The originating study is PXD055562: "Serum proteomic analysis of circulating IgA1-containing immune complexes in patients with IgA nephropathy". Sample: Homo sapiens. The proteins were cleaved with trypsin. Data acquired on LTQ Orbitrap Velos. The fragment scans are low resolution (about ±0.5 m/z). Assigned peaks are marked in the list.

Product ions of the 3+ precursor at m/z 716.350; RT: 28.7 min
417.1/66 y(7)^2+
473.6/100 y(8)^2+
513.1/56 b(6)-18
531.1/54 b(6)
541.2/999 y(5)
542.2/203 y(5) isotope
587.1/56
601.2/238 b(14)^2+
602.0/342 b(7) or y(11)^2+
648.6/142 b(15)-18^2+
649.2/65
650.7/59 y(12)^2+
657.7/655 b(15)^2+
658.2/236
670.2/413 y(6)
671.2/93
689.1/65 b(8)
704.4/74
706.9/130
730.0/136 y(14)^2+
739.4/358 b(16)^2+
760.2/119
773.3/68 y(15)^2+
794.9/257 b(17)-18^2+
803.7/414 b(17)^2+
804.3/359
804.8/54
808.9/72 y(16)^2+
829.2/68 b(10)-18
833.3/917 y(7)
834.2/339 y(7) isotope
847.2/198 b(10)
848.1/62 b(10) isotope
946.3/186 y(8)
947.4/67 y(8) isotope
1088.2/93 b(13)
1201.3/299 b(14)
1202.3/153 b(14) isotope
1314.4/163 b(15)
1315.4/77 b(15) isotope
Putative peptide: ELGCGAASGTPSGILYEPPAEK - 0.90
Modifications: none
Elemental formula: C93H147N23O33S
Explained intensity: 86%
Source protein: CD5 antigen-like (CD5L, O43866)
Residues: 64-85
Precursor neutral mass: 2146.028 Da